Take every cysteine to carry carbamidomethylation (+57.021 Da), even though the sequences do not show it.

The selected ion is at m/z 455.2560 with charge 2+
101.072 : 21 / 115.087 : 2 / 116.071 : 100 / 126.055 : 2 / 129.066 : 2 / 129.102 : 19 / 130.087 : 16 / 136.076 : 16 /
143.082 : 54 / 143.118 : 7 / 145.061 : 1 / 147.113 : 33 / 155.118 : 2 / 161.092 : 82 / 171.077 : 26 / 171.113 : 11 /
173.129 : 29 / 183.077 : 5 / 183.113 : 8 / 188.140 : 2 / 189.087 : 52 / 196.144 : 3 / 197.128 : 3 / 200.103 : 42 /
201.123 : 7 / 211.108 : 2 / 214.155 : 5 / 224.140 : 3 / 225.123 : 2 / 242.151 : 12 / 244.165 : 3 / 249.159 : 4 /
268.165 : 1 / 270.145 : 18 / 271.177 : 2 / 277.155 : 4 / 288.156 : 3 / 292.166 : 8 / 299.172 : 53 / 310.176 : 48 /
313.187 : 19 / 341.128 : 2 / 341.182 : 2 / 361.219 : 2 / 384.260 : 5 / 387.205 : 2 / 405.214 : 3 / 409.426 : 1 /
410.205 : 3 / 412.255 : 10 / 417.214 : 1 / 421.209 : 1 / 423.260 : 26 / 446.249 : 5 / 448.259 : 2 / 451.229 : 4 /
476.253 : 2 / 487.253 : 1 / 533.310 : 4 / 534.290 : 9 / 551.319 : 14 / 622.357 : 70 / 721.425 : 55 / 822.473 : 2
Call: STVAQIYK (0.99)
Mass error: +0.8 ppm; Backbone bonds with an ion: 7 of 7; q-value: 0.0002; Order not fixed by the main ion series: none
Peak assignments: 101.07 = imm. Q | 129.10 = y1-H2O | 130.09 = y1-NH3 | 136.08 = imm. Y | 143.12 = VA-CO internal | 147.11 = y1 | 161.09 = a2 | 171.08 = b2-H2O | 171.11 = VA internal | 173.13 = TV-CO internal | 183.11 = TV-H2O internal | 189.09 = b2 | 200.10 = AQ internal | 201.12 = TV internal | 214.16 = QI-CO internal | 242.15 = QI internal | 249.16 = IY-CO internal | 270.15 = b3-H2O | 277.16 = IY internal | 288.16 = b3 | 292.17 = y2-H2O | 299.17 = VAQ internal | 310.18 = y2 | 313.19 = AQI internal | 341.18 = b4-H2O | 361.22 = y6++ | 405.21 = QIY internal | 412.26 = VAQI internal | 423.26 = y3 | 446.25 = prec-H2O++ | 476.25 = AQIY internal | 487.25 = b5 | 533.31 = y4-H2O | 534.29 = y4-NH3 | 551.32 = y4 | 622.36 = y5 | 721.43 = y6 | 822.47 = y7

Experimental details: The enzyme used for digestion was trypsin. MS instrument: Q Exactive HF | fragmentation: HCD.